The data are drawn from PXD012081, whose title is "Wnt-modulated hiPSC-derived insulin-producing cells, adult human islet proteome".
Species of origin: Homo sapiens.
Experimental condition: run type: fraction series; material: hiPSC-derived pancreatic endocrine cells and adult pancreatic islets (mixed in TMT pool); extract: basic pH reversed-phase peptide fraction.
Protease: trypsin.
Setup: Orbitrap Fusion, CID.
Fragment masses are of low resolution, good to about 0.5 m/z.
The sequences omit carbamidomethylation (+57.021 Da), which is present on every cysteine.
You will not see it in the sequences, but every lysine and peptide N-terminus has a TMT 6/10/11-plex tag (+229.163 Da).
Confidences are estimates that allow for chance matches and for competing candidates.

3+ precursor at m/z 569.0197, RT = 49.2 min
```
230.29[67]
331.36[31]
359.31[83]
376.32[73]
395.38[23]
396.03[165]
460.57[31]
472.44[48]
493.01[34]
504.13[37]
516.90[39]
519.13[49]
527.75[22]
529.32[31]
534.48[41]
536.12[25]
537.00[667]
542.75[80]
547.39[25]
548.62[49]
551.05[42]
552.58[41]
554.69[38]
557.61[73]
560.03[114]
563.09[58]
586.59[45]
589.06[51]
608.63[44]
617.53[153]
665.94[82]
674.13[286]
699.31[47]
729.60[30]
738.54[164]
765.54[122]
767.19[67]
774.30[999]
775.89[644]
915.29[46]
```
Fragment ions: 376.32 [y1], 396.03 [y3²⁺], 504.13 [y5²⁺], 589.06 [y7²⁺], 617.53 [y8²⁺], 674.13 [y9²⁺], 359.31 [b1], 472.44 [b2], 529.32 [b3], 586.59 [b4], 331.36 [a1]
Matches: {"ELGGLSEGKK": "confident"}
Mods: only the fixed ones | Precursor mass error: -1.0 ppm | Matched intensity: 21% | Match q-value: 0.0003 | Protein's organism: Homo sapiens | Residues whose order the peaks leave open: S6-E7, G8-K9